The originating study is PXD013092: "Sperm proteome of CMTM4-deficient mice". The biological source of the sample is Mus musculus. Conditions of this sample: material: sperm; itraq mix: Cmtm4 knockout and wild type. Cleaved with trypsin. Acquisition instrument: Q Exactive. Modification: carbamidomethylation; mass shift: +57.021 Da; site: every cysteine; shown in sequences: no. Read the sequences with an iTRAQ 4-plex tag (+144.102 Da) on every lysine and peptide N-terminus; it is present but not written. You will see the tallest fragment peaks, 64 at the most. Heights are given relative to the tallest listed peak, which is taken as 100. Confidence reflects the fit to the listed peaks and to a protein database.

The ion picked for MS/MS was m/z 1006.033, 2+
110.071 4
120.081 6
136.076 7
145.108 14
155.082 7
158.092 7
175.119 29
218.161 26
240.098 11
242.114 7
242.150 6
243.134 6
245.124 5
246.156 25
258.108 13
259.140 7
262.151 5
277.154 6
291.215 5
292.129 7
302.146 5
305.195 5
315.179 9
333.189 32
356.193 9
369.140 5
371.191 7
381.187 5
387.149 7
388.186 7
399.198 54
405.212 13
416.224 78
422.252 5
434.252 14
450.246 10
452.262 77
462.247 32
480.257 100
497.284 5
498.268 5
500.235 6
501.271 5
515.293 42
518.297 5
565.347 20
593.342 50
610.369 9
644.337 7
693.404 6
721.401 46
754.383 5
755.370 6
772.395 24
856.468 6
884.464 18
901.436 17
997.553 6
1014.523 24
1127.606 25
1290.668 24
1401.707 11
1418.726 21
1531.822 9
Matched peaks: imm(F) 120.081, imm(Y) 136.076, tag ion 145.108, internal PG 155.082, y1-NH3 158.092, y1 175.119, a1 218.161, internal EQ-H2O 240.098, internal PGS 242.114, internal IQ 242.150, internal LE 243.134, y2-NH3 245.124, b1 246.156, internal EQ 258.108, y2 262.151, internal YL 277.154, internal QY 292.129, y3-NH3 302.146, a2 305.195, b2-H2O 315.179, b2 333.189, internal EQE-H2O 369.140, internal LEQ 371.191, internal EQE 387.149, y4-NH3 399.198, internal IQY 405.212, y4 416.224, a3 452.262, b3-H2O 462.247, b3 480.257, y5-H2O 497.284, y5-NH3 498.268, internal LEQE 500.235, y5 515.293, internal IQYL 518.297, a4 565.347, b4 593.342, y6 644.337, a5 693.404, b5 721.401, y7-H2O 754.383, y7-NH3 755.370, y7 772.395, a6 856.468, b6 884.464, y8 901.436, b7 997.553, y9 1014.523, y10 1127.606, y11 1290.668, y12-NH3 1401.707, y12 1418.726, y13 1531.822
Proposed peptide: TSFIQYLLEQEVPGSR, probability 0.99
Modifications: only the fixed ones
Chemical formula: C88[13C]3H143N22[15N]O28
Calculated mass: 2010.0544 Da
Bonds covered: 14 of 15
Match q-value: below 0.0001
From protein: EH domain-containing protein 2 (Ehd2, Q8BH64)
Species: Mus musculus